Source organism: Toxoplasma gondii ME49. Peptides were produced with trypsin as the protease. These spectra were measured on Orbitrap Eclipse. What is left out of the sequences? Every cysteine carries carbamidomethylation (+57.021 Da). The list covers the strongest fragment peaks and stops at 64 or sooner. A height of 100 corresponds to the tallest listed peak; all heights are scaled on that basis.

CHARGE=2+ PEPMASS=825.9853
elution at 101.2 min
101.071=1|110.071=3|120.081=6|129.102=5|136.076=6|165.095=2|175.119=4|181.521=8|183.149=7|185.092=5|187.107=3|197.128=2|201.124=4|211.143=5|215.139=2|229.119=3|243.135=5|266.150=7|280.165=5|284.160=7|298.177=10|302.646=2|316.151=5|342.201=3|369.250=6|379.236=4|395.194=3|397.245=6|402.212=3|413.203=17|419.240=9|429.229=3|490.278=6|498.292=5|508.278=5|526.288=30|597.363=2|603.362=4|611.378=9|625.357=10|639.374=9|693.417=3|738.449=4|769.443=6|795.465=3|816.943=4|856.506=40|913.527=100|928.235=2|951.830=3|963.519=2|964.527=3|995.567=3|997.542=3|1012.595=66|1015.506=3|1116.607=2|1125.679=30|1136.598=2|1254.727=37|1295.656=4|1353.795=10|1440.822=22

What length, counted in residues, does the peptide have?
Length: 16 residues.

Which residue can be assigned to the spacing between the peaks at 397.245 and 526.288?
The residue mass of glutamate (E) is 129.043, which matches the gap of 129.043.

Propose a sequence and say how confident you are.
  LPSVEIVGPGVLAPFR, confident, 99%

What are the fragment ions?
120.081 -> immonium F, 175.119 -> y1, 183.149 -> a2, 185.092 -> int. PS, 187.107 -> int. SV, 201.124 -> int. VE-CO, 211.143 -> b2, 215.139 -> int. EI-CO, 229.119 -> int. VE, 243.135 -> int. EI, 266.150 -> int. PSV-H2O, 280.165 -> b3-H2O, 284.160 -> int. PSV, 298.177 -> b3, 316.151 -> int. SVE, 342.201 -> int. VEI, 369.250 -> a4, 379.236 -> b4-H2O, 397.245 -> b4, 402.212 -> y3-NH3, 413.203 -> int. PSVE, 419.240 -> y3, 490.278 -> y4, 498.292 -> y10-NH3++, 508.278 -> b5-H2O, 526.288 -> b5, 603.362 -> y5, 611.378 -> a6, 625.357 -> int. PSVEIV, 639.374 -> b6, 769.443 -> y15++, 795.465 -> b8, 856.506 -> y8, 913.527 -> y9, 995.567 -> y10-NH3, 1012.595 -> y10, 1125.679 -> y11, 1254.727 -> y12, 1353.795 -> y13, 1440.822 -> y14

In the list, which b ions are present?
b2, b3, b4, b5, b6 and b8.

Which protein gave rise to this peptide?
Transducin beta-like protein TBL1 (TBL1, A0A125YX34), residues 330 to 345.

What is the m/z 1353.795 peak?
Ion y13 is the peak at m/z 1353.795: the last 13 residues (VEIVGPGVLAPFR), charge 1+.

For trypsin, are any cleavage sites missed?
Zero.